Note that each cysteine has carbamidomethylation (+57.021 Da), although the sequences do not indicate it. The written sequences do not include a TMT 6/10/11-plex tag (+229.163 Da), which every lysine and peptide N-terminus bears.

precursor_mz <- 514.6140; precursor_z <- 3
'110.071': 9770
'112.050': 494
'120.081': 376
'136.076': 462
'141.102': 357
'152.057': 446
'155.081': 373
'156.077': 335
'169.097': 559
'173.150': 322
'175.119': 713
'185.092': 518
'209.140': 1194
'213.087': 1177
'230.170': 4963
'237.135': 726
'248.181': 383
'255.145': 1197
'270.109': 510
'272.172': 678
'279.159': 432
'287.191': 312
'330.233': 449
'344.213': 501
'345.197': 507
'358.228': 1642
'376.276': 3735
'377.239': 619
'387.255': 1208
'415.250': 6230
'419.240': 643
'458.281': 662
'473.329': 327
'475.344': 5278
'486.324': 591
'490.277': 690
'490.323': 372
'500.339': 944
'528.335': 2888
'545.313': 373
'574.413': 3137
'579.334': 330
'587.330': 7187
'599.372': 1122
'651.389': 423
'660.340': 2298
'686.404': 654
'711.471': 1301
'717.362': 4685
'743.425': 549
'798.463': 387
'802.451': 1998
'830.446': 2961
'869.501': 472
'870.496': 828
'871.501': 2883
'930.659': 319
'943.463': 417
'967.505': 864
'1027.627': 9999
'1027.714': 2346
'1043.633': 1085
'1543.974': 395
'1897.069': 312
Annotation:
175.12 → y1
272.17 → y2
419.24 → y3
490.28 → y4
587.33 → y5
943.46 → y9
287.19 → b1
415.25 → b2
528.34 → b3
599.37 → b4
686.40 → b5
743.43 → b6
255.15 → y2-NH3
387.26 → a2
500.34 → a3
270.11 → internal GPD
120.08 → immonium F
230.17 → cleaved tag
Rank 1: GQLASGPDPAFPR
Reliability: very strong
Close rivals: none close
Modified residues: only the fixed ones
Formula: C66[13C]4H109N18[15N]O20
Error: +0.1 ppm
Intensity explained: 31%
Bonds covered: 11 of 12
Observed mass: 1540.820 Da
Residues the ladder does not order: P7-D8

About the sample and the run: Origin (species): Homo sapiens. Conditions of this sample: material: esophageal biopsy; multiplexed: Barrett's esophagus, paired adjacent normal and non-Barrett's control biopsies. Protease used: trypsin. Analysis was carried out on Q Exactive HF-X. Multiply charged fragments may be listed at their singly charged m/z, since the data were charge-deconvoluted.